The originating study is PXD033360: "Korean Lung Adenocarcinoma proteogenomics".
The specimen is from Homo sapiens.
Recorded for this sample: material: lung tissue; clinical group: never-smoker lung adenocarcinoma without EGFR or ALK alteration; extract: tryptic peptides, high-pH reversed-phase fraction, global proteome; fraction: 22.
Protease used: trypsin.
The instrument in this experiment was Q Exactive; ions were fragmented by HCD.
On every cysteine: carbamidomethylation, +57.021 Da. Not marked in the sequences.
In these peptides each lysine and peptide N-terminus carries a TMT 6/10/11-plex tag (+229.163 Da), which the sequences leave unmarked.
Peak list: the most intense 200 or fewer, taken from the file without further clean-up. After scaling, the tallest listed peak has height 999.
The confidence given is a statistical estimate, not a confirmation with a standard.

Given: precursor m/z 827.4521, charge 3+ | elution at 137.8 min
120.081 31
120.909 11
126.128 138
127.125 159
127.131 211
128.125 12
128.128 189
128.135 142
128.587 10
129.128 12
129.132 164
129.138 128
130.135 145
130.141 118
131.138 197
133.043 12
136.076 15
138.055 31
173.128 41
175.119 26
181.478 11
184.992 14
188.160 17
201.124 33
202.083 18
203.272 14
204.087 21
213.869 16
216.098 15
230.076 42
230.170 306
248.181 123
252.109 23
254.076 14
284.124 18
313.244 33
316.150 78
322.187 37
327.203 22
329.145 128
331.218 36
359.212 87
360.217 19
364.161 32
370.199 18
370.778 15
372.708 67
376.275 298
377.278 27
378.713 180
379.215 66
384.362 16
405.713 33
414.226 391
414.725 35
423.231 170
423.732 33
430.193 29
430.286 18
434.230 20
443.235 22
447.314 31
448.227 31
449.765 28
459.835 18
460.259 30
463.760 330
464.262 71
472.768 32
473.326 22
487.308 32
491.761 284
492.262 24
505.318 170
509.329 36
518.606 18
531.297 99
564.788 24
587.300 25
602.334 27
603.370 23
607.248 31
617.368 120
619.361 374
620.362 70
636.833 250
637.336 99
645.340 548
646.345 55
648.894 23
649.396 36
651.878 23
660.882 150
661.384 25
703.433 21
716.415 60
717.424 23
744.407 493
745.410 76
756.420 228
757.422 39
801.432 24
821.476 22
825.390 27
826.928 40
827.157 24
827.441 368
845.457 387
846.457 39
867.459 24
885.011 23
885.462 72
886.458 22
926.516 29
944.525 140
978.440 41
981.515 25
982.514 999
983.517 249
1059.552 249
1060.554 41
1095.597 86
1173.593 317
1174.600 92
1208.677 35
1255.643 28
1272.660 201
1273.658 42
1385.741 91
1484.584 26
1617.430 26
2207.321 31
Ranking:
  ETANVTVDNVLIPEHNEK: secure
PTMs: only the fixed ones
Cleavages seen: 17 of 17
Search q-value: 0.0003
Protein: Interleukin-1 receptor-associated kinase 3 (IRAK3, Q9Y616)
Residues: 128-145
Observed mass: 2479.334 Da
Stretches of unproven order: none
Assignments: 126.128: reporter ion, 127.125: reporter ion, 127.131: reporter ion, 128.125: reporter ion, 128.128: reporter ion, 128.135: reporter ion, 129.128: reporter ion, 129.132: reporter ion, 129.138: reporter ion, 130.135: reporter ion, 130.141: reporter ion, 131.138: reporter ion, 173.128: int VT-CO, 201.124: int VT, 202.083: int DN-CO, 230.076: int DN, 230.170: whole tag, 252.109: int HN, 316.150: int TVD, 327.203: int NVL, 329.145: int VDN, 331.218: a1, 359.212: b1, 360.217: b1 13C, 364.161: int PEH, 370.199: y4-NH3 2+, 376.275: y1, 377.278: y1 13C, 378.713: y4 2+, 379.215: y4 2+ 13C, 430.193: int TVDN, 434.230: y5-H2O 2+, 443.235: y5 2+, 460.259: b2, 487.308: y2-H2O, 491.761: y6 2+, 492.262: y6 2+ 13C, 505.318: y2, 531.297: b3, 602.334: y3-NH3, 607.248: int PEHNE, 619.361: y3, 620.362: y3 13C, 645.340: b4, 646.345: b4 13C, 716.415: a5, 717.424: a5 13C, 744.407: b5, 745.410: b5 13C, 756.420: y4, 757.422: y4 13C, 845.457: b6, 846.457: b6 13C, 867.459: y5-H2O, 885.462: y5, 886.458: y5 13C, 926.516: b7-H2O, 944.525: b7, 982.514: y6, 983.517: y6 13C, 1059.552: b8, 1060.554: b8 13C, 1095.597: y7, 1173.593: b9, 1174.600: b9 13C, 1208.677: y8, 1255.643: b10-NH3, 1272.660: b10, 1273.658: b10 13C, 1385.741: b11